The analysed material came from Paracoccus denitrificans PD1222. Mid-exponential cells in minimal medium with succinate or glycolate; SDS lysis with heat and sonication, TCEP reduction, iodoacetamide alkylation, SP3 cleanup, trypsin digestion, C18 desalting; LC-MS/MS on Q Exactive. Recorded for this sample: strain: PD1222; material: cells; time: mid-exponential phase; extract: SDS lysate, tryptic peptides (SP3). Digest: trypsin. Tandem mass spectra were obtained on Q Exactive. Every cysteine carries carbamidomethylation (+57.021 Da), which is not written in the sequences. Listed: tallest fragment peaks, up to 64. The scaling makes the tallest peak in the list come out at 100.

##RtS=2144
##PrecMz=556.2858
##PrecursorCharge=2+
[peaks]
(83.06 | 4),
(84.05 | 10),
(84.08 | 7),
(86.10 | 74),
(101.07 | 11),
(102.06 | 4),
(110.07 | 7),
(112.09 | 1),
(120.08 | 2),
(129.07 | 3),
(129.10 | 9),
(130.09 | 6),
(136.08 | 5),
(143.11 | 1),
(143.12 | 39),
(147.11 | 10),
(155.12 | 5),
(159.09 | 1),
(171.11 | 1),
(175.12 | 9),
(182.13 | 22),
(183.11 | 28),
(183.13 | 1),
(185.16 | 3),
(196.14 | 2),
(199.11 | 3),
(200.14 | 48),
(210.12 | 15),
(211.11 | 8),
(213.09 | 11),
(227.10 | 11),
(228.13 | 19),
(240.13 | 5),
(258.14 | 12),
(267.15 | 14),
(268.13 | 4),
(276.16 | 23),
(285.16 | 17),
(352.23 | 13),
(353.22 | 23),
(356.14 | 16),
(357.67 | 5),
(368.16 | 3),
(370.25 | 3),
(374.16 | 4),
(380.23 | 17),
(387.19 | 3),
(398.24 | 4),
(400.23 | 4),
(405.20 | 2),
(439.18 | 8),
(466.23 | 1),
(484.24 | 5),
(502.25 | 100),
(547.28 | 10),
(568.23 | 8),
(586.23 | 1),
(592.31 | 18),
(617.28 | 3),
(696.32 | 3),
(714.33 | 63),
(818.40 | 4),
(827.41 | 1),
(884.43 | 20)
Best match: QVGIPDPEEK, 99%
PTMs: none
Molecular formula: C48H78N12O18
Calculated monoisotopic mass: 1110.5557 Da
Backbone bonds with an ion: 8 of 9
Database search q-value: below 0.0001
Protein: ABC transporter related protein (Pden_1668, A1B2M1)
Order not fixed by the main ion series: Q1-V2
Assignments:
  147.11 y1
  276.16 y2
  405.20 y3
  502.25 y4
  617.28 y5
  714.33 y6
  357.67 y6^2
  827.41 y7
  884.43 y8
  228.13 b2
  285.16 b3
  398.24 b4
  129.10 y1-18
  130.09 y1-17
  258.14 y2-18
  387.19 y3-18
  484.24 y4-18
  696.32 y6-18
  210.12 b2-18
  211.11 b2-17
  267.15 b3-18
  268.13 b3-17
  380.23 b4-18
  592.31 b6-18
  818.40 b8-18
  101.07 a1
  200.14 a2
  370.25 a4
  547.28 p-18^2
  143.12 internal GI-28
  171.11 internal GI
  199.11 internal PE-28
  213.09 internal PD
  227.10 internal PE
  356.14 internal PEE
  439.18 internal PDPE
  568.23 internal PDPEE
  84.05 imm(E-18)
  84.08 imm(K-17)
  86.10 imm(L/I)
  102.06 imm(E)